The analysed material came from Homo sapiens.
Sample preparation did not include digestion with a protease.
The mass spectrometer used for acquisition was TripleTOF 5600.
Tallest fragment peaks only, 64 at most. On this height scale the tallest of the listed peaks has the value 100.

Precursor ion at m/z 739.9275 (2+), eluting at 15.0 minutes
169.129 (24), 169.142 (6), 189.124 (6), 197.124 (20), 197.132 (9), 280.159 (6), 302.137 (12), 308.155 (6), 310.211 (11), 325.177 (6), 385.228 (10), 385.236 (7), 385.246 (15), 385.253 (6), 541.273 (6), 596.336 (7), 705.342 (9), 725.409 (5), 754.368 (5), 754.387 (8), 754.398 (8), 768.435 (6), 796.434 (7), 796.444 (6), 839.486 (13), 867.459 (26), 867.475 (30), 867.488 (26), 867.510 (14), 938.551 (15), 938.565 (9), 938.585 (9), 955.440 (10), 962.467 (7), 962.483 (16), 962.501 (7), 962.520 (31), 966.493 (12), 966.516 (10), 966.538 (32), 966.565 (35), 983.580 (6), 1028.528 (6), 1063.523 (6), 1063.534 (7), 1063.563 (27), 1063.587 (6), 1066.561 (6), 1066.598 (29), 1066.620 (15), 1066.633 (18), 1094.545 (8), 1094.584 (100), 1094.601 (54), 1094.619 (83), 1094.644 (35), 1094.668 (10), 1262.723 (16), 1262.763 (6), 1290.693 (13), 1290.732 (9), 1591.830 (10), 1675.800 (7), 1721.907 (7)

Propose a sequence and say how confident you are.
LPARSEAAAVQPVIG
Confidence: 99%

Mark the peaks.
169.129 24 ?
169.142 6 ?
189.124 6 y2
197.124 20 ?
197.132 9 ?
280.159 6 ?
302.137 12 ?
308.155 6 ?
310.211 11 ?
325.177 6 ?
385.228 10 ?
385.236 7 ?
385.246 15 y4
385.253 6 ?
541.273 6 ?
596.336 7 b12²⁺
705.342 9 ?
725.409 5 b7
754.368 5 ?
754.387 8 ?
754.398 8 ?
768.435 6 a8
796.434 7 b8
796.444 6 ?
839.486 13 a9
867.459 26 ?
867.475 30 b9
867.488 26 ?
867.510 14 ?
938.551 15 a10
938.565 9 ?
938.585 9 ?
955.440 10 ?
962.467 7 ?
962.483 16 ?
962.501 7 ?
962.520 31 ?
966.493 12 ?
966.516 10 ?
966.538 32 b10
966.565 35 ?
983.580 6 ?
1028.528 6 ?
1063.523 6 ?
1063.534 7 ?
1063.563 27 ?
1063.587 6 ?
1066.561 6 ?
1066.598 29 a11
1066.620 15 ?
1066.633 18 ?
1094.545 8 ?
1094.584 100 ?
1094.601 54 b11
1094.619 83 ?
1094.644 35 ?
1094.668 10 ?
1262.723 16 a13
1262.763 6 ?
1290.693 13 ?
1290.732 9 b13
1591.830 10 ?
1675.800 7 ?
1721.907 7 ?

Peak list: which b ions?
b7, b8, b9, b10, b11, b12 and b13.

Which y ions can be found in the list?
y2 and y4.

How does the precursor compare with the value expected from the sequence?
Theory gives m/z 739.9199; the error is then +10.3 ppm.